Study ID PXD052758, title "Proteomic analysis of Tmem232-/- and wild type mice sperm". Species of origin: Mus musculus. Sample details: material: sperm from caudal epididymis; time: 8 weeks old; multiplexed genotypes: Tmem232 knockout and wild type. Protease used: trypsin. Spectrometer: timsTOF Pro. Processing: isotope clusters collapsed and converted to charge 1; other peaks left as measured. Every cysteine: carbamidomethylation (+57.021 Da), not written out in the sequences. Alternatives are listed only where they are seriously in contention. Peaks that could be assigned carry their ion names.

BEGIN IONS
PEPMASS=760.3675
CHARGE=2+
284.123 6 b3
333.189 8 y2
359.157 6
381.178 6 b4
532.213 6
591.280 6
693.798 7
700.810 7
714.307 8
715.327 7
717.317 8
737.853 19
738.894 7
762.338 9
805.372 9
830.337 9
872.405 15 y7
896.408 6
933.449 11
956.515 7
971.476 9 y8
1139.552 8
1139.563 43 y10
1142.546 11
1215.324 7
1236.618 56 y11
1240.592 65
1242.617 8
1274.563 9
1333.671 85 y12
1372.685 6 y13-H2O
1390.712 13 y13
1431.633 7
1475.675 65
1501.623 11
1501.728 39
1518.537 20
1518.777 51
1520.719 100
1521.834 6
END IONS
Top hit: EGPPPAVDGMHVWK [99%]
Mods: none | Elemental formula: C69H102N18O19S | Monoisotopic mass: 1518.7289 Da | Error: -5.6 ppm | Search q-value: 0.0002 | Source protein: Prenylcysteine oxidase 1 (Pcyox1, Q9CQF9) | Protein positions: 393-406 | Measured neutral mass: 1518.720 Da | Order not fixed by the main ion series: P5-A6, D8-V12, W13-K14